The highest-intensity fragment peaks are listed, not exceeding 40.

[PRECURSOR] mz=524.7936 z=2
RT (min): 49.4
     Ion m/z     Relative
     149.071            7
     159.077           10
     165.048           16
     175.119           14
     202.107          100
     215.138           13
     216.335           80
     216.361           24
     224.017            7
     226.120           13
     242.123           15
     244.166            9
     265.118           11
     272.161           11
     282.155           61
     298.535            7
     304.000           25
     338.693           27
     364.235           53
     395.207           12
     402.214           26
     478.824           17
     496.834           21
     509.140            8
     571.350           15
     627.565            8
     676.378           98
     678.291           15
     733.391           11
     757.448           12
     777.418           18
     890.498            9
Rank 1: SALTPAIYGR
Match probability: 99%
Modifications: none
Elemental formula: C47H77N13O14
Intensity explained: 27%
Bonds covered: 5 of 9
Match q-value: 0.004
From protein: Creatine kinase S-type, mitochondrial isoform X2 (ckmt2b, A0AC58JL81)
Position in protein: 61-70
Taxon: Danio rerio
Precursor neutral mass: 1047.573 Da
Cleavage: one end was not made by the enzyme
Order taken from the database: S1-A2, P5-I7, Y8-G9
What each peak is:
- 175.119: y_1
- 395.207: y_3
- 676.378: y_6
- 338.693: y_6++
- 777.418: y_7
- 890.498: y_8
- 159.077: b_2
- 272.161: b_3
- 244.166: a_3

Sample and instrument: The sample comes from Danio rerio. Conditions of this sample: material: photoreceptor outer segments (retina); genotype: bbs1 knockout; time: adult, 5 months; extract: sucrose gradient enriched outer segments. Proteins were subjected to digestion with trypsin. MS instrument: Q Exactive HF | fragmentation: HCD.